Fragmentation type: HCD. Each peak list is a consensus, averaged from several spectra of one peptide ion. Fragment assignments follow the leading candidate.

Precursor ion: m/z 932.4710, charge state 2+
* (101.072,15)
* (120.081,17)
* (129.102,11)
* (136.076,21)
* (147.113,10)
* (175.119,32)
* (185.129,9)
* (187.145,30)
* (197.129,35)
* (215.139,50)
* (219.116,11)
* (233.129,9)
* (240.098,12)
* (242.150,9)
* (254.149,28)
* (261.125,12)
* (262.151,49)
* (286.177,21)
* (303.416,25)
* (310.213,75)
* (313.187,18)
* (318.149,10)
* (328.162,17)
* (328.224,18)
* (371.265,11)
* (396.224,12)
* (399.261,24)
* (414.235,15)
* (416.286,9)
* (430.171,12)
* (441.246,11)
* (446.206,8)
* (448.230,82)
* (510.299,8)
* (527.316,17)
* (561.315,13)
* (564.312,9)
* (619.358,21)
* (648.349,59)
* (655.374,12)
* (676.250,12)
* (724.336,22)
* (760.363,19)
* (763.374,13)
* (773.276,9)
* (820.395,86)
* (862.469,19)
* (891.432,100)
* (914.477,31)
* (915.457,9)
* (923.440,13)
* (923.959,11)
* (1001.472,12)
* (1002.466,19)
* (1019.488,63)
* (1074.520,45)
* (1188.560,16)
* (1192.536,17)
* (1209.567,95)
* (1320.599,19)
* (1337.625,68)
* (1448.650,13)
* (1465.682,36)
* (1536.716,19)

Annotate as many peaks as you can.
y1 +R (175.119) | y2 +S (262.151) | y3 +W (448.230) | y4 +I (561.315) | y5 +S (648.349) | y6 +D (763.374) | y7 +G (820.395) | y8 +A (891.432) | y9 +Q (1019.488) | y10 +W[+3.9949] (1209.567) | y11 +Q (1337.625) | y12 +Q (1465.682) | y13 +A (1536.716) | b2 +IT (215.139) | b3 +L (328.224) | b4 +A (399.261) | b5 +Q (527.316) | b6 +Q (655.374) | y9-H2O (1001.472) | y9-NH3 (1002.466) | y10-NH3 (1192.536) | y11-NH3 (1320.599) | y12-NH3 (1448.650) | y12-H2O++ (724.336) | b2-H2O (197.129) | b3-H2O (310.213) | a2 (187.145) | a4 (371.265) | p-NH3++ (923.959) | internal LA (185.129) | internal TLA (286.177) | internal LAQ (313.187) | internal AQQ (328.162) | internal TLAQ (414.235) | internal LAQQ (441.246) | immonium Q (101.072)

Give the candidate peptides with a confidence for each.
ITLAQQW[+3.9949]QAGDSIWSR (very high)